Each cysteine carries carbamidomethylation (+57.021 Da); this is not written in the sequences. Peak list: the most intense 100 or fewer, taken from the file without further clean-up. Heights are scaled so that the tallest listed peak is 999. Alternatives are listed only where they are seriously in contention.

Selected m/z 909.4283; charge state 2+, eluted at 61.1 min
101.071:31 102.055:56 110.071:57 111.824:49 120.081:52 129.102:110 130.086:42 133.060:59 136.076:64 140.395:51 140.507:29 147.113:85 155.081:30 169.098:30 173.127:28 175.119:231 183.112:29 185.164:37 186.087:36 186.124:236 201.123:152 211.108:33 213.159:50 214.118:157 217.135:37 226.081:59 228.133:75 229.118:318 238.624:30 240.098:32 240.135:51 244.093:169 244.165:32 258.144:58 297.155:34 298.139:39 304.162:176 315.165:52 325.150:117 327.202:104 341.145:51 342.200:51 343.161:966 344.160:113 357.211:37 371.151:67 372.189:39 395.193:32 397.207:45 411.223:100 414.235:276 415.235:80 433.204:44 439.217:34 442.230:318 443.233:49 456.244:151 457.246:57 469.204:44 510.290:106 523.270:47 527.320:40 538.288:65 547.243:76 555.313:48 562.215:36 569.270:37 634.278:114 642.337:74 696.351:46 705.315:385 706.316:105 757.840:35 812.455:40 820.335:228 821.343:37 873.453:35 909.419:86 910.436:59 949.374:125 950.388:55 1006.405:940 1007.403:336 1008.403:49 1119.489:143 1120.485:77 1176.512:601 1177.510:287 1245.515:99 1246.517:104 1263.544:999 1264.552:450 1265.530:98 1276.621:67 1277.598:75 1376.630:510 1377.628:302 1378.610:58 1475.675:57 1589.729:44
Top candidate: VENVLSGLGEDASNEER - very high
Theoretical neutral mass: 1816.8439 Da; Precursor mass error: -1.0 ppm; Cleavages seen: 14 of 16; Neutral mass: 1816.842 Da; Stretches of unproven order: V1-E2, G9-E10
Assignments: [(102.055, "imm(E)"), (175.119, "y1"), (185.164, "int VL-CO"), (186.124, "int NV-CO"), (201.123, "a2"), (211.108, "b2-H2O"), (213.159, "int VL"), (214.118, "int NV"), (226.081, "int EN-H2O"), (228.133, "int GLG"), (229.118, "b2"), (240.135, "int LSG-H2O"), (244.093, "int EN"), (258.144, "int LSG"), (304.162, "y2"), (315.165, "a3"), (325.150, "b3-H2O"), (327.202, "int NVL"), (343.161, "b3"), (357.211, "int VLSG"), (414.235, "a4"), (415.235, "a4 isotope"), (433.204, "y3"), (442.230, "b4"), (443.233, "b4 isotope"), (456.244, "int ENVL"), (457.246, "int ENVL isotope"), (527.320, "a5"), (538.288, "b5-NH3"), (547.243, "y4"), (555.313, "b5"), (634.278, "y5"), (705.315, "y6"), (706.316, "y6 isotope"), (812.455, "b8"), (820.335, "y7"), (821.343, "y7 isotope"), (1006.405, "y9"), (1007.403, "y9 isotope"), (1008.403, "y9 2nd isotope"), (1119.489, "y10"), (1120.485, "y10 isotope"), (1176.512, "y11"), (1177.510, "y11 isotope"), (1246.517, "y12-NH3"), (1263.544, "y12"), (1264.552, "y12 isotope"), (1376.630, "y13"), (1377.628, "y13 isotope"), (1589.729, "y15")]

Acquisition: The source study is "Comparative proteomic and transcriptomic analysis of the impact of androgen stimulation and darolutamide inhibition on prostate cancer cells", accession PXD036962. Sample organism: Homo sapiens. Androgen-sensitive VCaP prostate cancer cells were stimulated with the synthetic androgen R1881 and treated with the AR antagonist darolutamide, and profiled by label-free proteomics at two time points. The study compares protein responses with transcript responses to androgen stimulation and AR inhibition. Digestion: trypsin. MS2 spectra: HCD, acquired on Q Exactive Plus.